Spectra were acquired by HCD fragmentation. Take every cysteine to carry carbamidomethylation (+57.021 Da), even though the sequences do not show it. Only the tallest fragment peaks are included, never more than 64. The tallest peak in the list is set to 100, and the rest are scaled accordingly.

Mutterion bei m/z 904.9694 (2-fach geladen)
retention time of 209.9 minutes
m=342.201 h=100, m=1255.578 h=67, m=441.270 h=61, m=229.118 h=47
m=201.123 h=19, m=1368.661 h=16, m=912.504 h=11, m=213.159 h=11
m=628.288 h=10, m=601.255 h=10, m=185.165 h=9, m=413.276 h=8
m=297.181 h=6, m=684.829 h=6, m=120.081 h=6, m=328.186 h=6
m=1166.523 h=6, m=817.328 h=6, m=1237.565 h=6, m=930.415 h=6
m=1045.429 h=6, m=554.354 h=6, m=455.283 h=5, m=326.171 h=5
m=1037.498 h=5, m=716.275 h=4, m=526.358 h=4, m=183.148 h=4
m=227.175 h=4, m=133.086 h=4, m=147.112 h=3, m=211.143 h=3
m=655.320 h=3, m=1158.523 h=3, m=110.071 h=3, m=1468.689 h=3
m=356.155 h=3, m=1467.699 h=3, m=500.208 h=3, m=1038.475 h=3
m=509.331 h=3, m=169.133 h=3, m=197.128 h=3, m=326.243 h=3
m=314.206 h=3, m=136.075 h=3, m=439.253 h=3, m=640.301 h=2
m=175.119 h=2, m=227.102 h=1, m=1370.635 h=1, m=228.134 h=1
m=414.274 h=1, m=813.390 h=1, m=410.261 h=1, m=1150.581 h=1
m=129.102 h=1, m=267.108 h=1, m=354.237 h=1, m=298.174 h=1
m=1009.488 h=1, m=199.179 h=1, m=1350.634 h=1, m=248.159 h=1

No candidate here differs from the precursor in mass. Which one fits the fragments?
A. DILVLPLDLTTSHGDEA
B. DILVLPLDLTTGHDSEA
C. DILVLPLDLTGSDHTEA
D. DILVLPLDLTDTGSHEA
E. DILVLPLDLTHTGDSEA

(D)
Ion matches (b and y): 13 for A, 13 for B, 13 for C, 16 for D and 13 for E.

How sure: firm, 99%
Annotated peaks: 110.071 immonium H; 183.148 internal LP-CO; 185.165 internal LV-CO; 199.179 internal IL-CO; 201.123 a2; 211.143 internal LP; 213.159 internal LV; 227.175 internal IL; 229.118 b2; 267.108 internal HE; 314.206 a3; 326.171 internal PLD; 326.243 internal ILV; 342.201 b3; 356.155 y3; 413.276 a4; 439.253 internal LPLD; 441.270 b4; 500.208 y5; 526.358 a5; 554.354 b5; 601.255 y6; 628.288 y12(2+); 684.829 y13(2+); 716.275 y7; 817.328 y8; 930.415 y9; 1045.429 y10; 1158.523 y11; 1237.565 y12-H2O; 1255.578 y12; 1368.661 y13